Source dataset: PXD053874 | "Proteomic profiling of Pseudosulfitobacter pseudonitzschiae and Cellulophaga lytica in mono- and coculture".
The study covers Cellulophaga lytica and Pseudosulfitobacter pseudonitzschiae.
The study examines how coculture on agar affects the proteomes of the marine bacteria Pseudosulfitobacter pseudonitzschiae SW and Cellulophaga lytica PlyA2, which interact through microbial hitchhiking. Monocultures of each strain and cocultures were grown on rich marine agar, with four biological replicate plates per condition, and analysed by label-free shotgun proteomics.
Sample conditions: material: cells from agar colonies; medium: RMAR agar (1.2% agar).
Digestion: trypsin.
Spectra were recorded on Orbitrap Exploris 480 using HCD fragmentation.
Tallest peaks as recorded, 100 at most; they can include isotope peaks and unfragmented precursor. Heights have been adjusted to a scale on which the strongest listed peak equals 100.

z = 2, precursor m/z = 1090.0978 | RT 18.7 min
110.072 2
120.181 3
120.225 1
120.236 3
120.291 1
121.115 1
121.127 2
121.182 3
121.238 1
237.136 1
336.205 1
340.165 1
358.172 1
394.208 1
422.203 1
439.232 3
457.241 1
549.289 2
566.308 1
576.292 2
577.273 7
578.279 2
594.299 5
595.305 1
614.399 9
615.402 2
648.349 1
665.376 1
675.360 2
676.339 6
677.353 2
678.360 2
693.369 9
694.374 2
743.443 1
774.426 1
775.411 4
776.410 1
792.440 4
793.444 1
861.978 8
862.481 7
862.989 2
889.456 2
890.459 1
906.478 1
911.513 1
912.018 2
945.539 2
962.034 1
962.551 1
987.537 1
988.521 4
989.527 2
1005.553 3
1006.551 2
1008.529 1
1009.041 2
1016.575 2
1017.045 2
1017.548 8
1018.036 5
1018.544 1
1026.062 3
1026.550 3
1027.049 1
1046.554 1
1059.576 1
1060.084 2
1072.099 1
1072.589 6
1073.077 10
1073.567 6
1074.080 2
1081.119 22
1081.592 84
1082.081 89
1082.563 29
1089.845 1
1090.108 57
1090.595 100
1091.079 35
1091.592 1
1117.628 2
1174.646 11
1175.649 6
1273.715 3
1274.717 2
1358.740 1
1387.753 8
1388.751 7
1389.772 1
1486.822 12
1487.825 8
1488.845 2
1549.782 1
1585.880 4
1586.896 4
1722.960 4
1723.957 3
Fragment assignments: [(614.399, "y5"), (743.443, "y6"), (945.539, "y8"), (1016.575, "y9"), (1117.628, "y10"), (1174.646, "y11"), (1273.715, "y12"), (1387.753, "y13"), (1486.822, "y14"), (1585.880, "y15"), (1722.960, "y16"), (861.978, "y16^2"), (911.513, "y17^2"), (962.034, "y18^2"), (1026.062, "y20^2"), (358.172, "b4"), (457.241, "b5"), (594.299, "b6"), (693.369, "b7"), (792.440, "b8"), (906.478, "b9"), (1005.553, "b10"), (1017.045, "b20^2"), (1017.548, "y20-NH3^2"), (340.165, "b4-H2O"), (439.232, "b5-H2O"), (576.292, "b6-H2O"), (577.273, "b6-NH3"), (675.360, "b7-H2O"), (676.339, "b7-NH3"), (774.426, "b8-H2O"), (775.411, "b8-NH3"), (889.456, "b9-NH3"), (987.537, "b10-H2O"), (988.521, "b10-NH3"), (1008.529, "b20-NH3^2"), (566.308, "a6"), (665.376, "a7"), (1081.592, "prec-NH3^2"), (237.136, "int. VH"), (336.205, "int. VHV"), (110.072, "immonium H"), (578.279, "b6-NH3 iso1"), (595.305, "b6 iso1"), (615.402, "y5 iso1"), (694.374, "b7 iso1"), (776.410, "b8-NH3 iso1"), (793.444, "b8 iso1"), (862.481, "y16^2 iso1"), (862.989, "y16^2 iso2"), (890.459, "b9-NH3 iso1"), (912.018, "y17^2 iso1"), (989.527, "b10-NH3 iso1"), (1006.551, "b10 iso1"), (1175.649, "y11 iso1"), (1274.717, "y12 iso1"), (1388.751, "y13 iso1"), (1487.825, "y14 iso1"), (1586.896, "y15 iso1"), (1723.957, "y16 iso1")]
Leading candidate: QGATVHVVNVGTATTEPTIRK
Confidence: almost certain, 99%
Could also be: nothing close
Modified residues: none
Elemental formula: C93H159N29O31
Monoisotopic mass: 2178.1757 Da
Precursor mass error: +2.5 ppm
Bonds covered: 15 of 20
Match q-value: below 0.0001
Species: Cellulophaga lytica
Neutral mass: 2178.181 Da